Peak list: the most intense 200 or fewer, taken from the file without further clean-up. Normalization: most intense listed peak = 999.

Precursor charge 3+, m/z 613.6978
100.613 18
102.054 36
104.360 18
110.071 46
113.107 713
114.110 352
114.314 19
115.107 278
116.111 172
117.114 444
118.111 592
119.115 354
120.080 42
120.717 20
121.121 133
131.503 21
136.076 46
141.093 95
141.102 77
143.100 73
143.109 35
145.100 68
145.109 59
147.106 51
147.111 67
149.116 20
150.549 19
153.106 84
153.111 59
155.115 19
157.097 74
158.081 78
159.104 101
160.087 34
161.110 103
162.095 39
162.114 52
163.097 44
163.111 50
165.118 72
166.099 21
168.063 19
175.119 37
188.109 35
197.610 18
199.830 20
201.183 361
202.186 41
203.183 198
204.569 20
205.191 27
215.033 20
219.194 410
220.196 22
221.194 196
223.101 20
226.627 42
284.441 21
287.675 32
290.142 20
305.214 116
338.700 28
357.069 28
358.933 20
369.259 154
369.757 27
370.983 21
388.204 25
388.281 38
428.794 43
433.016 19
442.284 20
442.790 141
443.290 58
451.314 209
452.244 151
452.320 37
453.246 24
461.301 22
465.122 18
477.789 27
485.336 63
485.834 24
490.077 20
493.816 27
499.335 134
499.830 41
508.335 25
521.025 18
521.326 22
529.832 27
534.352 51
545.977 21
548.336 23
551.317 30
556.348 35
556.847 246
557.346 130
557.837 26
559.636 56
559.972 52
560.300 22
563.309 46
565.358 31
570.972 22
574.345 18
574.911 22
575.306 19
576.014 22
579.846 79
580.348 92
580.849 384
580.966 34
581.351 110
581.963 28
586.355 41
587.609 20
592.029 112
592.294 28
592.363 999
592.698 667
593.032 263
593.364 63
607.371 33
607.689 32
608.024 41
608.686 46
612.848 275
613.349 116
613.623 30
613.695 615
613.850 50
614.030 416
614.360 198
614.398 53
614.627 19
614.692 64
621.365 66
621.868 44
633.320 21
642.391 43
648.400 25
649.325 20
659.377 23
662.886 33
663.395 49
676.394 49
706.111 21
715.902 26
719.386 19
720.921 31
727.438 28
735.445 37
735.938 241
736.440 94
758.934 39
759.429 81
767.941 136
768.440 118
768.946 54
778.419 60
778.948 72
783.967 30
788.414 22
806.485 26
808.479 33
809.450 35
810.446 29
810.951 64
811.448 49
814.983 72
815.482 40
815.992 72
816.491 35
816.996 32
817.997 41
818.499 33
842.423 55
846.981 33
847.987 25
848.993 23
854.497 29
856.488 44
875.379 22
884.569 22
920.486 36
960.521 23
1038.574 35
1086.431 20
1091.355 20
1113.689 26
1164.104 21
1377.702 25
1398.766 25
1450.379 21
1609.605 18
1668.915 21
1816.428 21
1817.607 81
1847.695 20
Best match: unknown
Measured neutral mass: 1838.072 Da

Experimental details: The sample was obtained from Phaeodactylum tricornutum. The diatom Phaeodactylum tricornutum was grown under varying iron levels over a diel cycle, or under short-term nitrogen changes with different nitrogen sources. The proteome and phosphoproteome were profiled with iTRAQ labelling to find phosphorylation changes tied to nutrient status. The sample: material: cells; fraction: fraction 3. These spectra were measured on LTQ Orbitrap Velos.